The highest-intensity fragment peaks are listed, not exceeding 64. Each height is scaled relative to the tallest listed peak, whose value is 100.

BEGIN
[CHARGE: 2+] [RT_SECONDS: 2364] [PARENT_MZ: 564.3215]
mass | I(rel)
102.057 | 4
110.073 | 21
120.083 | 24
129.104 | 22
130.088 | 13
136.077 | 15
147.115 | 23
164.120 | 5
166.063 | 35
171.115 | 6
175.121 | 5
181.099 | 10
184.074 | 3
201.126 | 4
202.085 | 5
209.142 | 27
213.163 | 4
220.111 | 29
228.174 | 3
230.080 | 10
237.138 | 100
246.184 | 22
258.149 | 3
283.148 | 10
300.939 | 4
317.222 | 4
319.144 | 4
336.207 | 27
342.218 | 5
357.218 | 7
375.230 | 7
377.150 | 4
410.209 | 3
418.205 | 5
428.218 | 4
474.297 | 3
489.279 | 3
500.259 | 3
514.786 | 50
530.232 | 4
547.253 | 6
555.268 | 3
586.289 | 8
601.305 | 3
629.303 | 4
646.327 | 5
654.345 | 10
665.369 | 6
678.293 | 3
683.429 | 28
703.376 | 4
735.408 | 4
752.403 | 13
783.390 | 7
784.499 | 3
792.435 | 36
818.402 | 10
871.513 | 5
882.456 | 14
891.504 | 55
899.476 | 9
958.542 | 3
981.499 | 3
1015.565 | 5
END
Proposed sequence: VHVGNFVEVK
How sure: 0.99
Lower-ranked matches: none
PTMs: none | Molecular formula: C52H82N14O14 | Monoisotopic mass: 1126.6135 Da | Precursor error: +13.2 ppm | Matched intensity: 61% | Bonds covered: 8 of 9 | Protein: Bifunctional protein GlmU (glmU, A0AB35G1A0) | Neutral mass: 1126.628 Da
Fragment matches:
y1+ +K	147.115
y2+ +V	246.184
y3+ +E	375.230
y4+ +V	474.297
y6+ +NF	735.408
y7+ +G	792.435
y8+ +V	891.504
y9++ +H	514.786
b2+ +VH	237.138
b3+ +V	336.207
b6+ +GNF	654.345
b8+ +VE	882.456
y1-H2O+	129.104
y1-NH3+	130.088
y2-H2O+	228.174
y3-H2O+	357.218
a2+	209.142
int. GNF	319.144
E immonium	102.057
H immonium	110.073
F immonium	120.083

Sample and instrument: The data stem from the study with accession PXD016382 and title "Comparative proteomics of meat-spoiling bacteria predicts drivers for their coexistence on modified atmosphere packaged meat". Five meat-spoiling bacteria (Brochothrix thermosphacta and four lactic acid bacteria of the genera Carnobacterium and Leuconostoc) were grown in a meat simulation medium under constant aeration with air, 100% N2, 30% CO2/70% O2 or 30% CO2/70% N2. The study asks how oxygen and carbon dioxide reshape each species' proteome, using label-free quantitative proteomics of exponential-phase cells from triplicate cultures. Sample details: material: bacterial cells; medium: meat simulation medium; time: exponential growth phase. Digestion enzyme: trypsin. Acquired on Q Exactive HF-X with HCD.